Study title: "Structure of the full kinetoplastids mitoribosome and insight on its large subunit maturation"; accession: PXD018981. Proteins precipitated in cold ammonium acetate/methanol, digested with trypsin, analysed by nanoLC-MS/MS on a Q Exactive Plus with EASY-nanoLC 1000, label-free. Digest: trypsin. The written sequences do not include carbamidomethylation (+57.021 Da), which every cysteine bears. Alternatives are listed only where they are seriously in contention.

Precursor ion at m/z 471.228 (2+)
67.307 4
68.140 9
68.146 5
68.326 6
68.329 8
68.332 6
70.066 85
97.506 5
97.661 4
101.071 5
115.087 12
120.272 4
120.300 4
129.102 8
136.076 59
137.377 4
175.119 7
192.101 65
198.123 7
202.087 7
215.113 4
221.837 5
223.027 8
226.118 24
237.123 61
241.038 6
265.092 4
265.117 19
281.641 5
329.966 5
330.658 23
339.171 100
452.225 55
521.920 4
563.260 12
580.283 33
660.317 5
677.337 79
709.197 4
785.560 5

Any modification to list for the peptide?
No, nothing to report.

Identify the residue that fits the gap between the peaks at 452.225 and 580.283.
Gap: 128.058 | Match: glutamine (Q) | Residue mass: 128.059

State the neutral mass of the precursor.
940.441 Da, from (m/z − 1.00728) × 2.

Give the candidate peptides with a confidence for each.
YTPQGYGR
Certainty: very high, 98%

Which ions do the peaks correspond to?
[(70.07, "imm. P"), (101.07, "imm. Q"), (136.08, "imm. Y"), (175.12, "y(1)"), (198.12, "int PQ-CO"), (215.11, "y(2)-NH3"), (226.12, "int PQ"), (237.12, "a(2)"), (265.12, "b(2)"), (330.66, "y(6)-NH3++"), (339.17, "y(6)++"), (452.23, "y(4)"), (563.26, "y(5)-NH3"), (580.28, "y(5)"), (677.34, "y(6)")]

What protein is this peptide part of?
Transmembrane protein (LtaPh_2706600, A0A640KJ33, Leishmania tarentolae), residues 127 to 134 (not unique: other genes encoding it, 1).